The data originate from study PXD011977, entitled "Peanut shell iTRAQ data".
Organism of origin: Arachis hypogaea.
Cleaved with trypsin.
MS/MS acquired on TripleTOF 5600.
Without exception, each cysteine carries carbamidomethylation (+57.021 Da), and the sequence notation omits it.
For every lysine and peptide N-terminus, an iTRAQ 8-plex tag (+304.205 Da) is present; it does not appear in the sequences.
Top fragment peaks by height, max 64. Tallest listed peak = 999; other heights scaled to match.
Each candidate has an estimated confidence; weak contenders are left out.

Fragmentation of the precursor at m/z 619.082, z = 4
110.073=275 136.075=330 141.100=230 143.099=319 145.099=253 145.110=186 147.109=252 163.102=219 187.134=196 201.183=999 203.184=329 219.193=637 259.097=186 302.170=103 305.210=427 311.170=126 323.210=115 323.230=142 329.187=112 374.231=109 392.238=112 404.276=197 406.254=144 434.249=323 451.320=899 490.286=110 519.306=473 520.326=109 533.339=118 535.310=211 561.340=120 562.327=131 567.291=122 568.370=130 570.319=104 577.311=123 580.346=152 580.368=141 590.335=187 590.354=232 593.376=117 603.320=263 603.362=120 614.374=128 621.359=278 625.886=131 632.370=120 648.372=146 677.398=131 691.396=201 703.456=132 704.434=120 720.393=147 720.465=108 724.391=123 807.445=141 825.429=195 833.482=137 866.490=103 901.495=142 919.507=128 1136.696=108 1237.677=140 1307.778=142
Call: VDAIKDGLDNDEEK (confidence 99%)
Mods: only the fixed ones; Formula: C85[13C]21H177N26[15N]3O37; Matched intensity: 19%; Bonds covered: 8 of 13; Species: Arachis hypogaea; Residues the ladder does not order: I4-K5, L8-E12
Peak labels: 404.276 b1 | 451.320 y1 | 519.306 b2 | 568.370 b5(2+) | 580.368 y2 | 590.354 b3 | 625.886 b6(2+) | 691.396 y3-18 | 1307.778 b7